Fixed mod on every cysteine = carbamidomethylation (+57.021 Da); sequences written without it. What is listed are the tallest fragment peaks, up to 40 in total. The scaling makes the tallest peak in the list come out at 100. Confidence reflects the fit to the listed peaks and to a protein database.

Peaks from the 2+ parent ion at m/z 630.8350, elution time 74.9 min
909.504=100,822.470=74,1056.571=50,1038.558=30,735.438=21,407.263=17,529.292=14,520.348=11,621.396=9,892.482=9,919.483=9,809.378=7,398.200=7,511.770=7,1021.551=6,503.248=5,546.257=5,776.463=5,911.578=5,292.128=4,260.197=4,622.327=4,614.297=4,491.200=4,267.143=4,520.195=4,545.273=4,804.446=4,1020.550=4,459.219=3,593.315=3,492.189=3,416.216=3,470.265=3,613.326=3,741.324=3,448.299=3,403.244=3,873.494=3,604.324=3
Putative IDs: {"GFFSSNTLFLK": "99%"}
PTMs: none | Share of listed intensity explained: 72% | Backbone bonds with an ion: 8 of 10 | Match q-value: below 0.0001
Fragment assignments:
260.197 y2
407.263 y3
520.348 y4
621.396 y5
735.438 y6
822.470 y7
909.504 y8
1056.571 y9
741.324 b7
892.482 y8-NH3
1038.558 y9-H2O
593.315 y10-H2O(2+)
416.216 internal-SNTL

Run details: Material from Flavobacterium johnsoniae was analysed. The sample: medium: CYE medium. Peptides were produced with trypsin as the protease. Mass spectrometer: timsTOF Pro.